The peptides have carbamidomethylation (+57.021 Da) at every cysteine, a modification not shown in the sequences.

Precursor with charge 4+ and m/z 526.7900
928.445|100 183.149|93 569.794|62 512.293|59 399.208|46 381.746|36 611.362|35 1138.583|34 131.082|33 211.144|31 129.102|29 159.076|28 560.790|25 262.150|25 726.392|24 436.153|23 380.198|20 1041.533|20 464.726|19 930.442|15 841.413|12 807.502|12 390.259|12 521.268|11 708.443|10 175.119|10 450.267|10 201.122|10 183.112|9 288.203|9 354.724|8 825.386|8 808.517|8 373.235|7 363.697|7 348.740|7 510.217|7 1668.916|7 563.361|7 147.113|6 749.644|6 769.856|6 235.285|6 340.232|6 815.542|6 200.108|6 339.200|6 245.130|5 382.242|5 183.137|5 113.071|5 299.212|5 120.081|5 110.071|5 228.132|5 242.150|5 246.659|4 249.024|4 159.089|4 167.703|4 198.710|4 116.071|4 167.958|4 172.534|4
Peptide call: [Acetyl]-AQKKLQQVPLSDDVIHSR
ID confidence: 99%
Chemical formula: C91H154N28O29; Theoretical neutral mass: 2103.1437 Da; Share of listed intensity explained: 64%; Cleavages seen: 10 of 17; Measured neutral mass: 2103.131 Da; Stretches of unproven order: A1-V8
Identified fragments:
928.445|100(y8) 183.149|93(int. PL-CO) 569.794|62(y10^2) 512.293|59(y4) 399.208|46(y3) 381.746|36(unassigned) 611.362|35(y5) 1138.583|34(y10) 131.082|33(unassigned) 211.144|31(int. PL) 129.102|29(unassigned) 159.076|28(unassigned) 560.790|25(y10-H2O^2) 262.150|25(y2) 726.392|24(y6) 436.153|23(unassigned) 380.198|20(y10^3) 1041.533|20(y9) 464.726|19(y8^2) 930.442|15(unassigned) 841.413|12(y7) 807.502|12(unassigned) 390.259|12(unassigned) 521.268|11(y9^2) 708.443|10(unassigned) 175.119|10(y1) 450.267|10(unassigned) 201.122|10(int. LS) 183.112|9(int. LS-H2O) 288.203|9(unassigned) 354.724|8(unassigned) 825.386|8(unassigned) 808.517|8(unassigned) 373.235|7(unassigned) 363.697|7(y6^2) 348.740|7(unassigned) 510.217|7(unassigned) 1668.916|7(unassigned) 563.361|7(unassigned) 147.113|6(unassigned) 749.644|6(unassigned) 769.856|6(unassigned) 235.285|6(unassigned) 340.232|6(unassigned) 815.542|6(unassigned) 200.108|6(y3^2) 339.200|6(unassigned) 245.130|5(unassigned) 382.242|5(unassigned) 183.137|5(unassigned) 113.071|5(unassigned) 299.212|5(unassigned) 120.081|5(unassigned) 110.071|5(imm H) 228.132|5(int. QV) 242.150|5(int. LQ) 246.659|4(unassigned) 249.024|4(unassigned) 159.089|4(unassigned) 167.703|4(unassigned) 198.710|4(unassigned) 116.071|4(unassigned) 167.958|4(unassigned) 172.534|4(unassigned)

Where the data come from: This sample is of Homo sapiens origin. Fragmentation was done with HCD.